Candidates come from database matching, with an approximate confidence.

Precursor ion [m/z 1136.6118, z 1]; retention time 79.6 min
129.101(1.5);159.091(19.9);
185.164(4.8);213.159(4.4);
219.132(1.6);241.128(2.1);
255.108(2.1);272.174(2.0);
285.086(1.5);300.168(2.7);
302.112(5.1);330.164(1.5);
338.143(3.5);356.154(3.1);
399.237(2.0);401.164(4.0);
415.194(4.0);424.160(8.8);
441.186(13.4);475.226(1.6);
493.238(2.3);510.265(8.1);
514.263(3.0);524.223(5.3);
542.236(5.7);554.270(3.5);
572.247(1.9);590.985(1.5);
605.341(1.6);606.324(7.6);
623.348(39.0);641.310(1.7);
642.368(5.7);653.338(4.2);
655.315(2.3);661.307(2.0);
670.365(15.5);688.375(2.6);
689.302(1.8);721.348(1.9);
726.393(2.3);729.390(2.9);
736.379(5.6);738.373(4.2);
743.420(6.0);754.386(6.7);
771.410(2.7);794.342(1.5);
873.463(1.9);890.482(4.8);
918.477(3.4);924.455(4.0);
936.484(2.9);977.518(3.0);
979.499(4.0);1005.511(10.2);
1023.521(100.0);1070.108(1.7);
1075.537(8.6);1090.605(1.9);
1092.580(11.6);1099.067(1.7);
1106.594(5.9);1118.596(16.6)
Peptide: VLWDRTFSL
Certainty: 0.98
Mods: none
Theoretical neutral mass: 1135.6026 Da
Precursor mass error: +1.7 ppm
Matched intensity: 42%
Neutral mass: 1135.605 Da
Explained peaks: 219.13 [y2]; 623.35 [y5]; 738.37 [y6]; 924.46 [y7]; 213.16 [b2]; 399.24 [b3]; 514.26 [b4]; 670.37 [b5]; 771.41 [b6]; 918.48 [b7]; 1005.51 [b8]; 605.34 [y5-H2O]; 606.32 [y5-NH3]; 721.35 [y6-NH3]; 653.34 [b5-NH3]; 754.39 [b6-NH3]; 185.16 [a2]; 642.37 [a5]; 743.42 [a6]; 890.48 [a7]; 977.52 [a8]; 1118.60 [precursor-H2O]; 415.19 [LWD internal]; 159.09 [imm(W)]

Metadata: The sample: organism: Homo sapiens infected with Mycobacterium bovis BCG; strain: THP-1; material: macrophage-like cells (PMA-differentiated); treatment: infection with BCG-GFP; extract: HLA class I-bound peptides (W6/32 immunoprecipitation); fraction: pooled even HPLC fractions. Enzyme: none (no digestion step). The mass spectrometer used for acquisition was Orbitrap Fusion Lumos.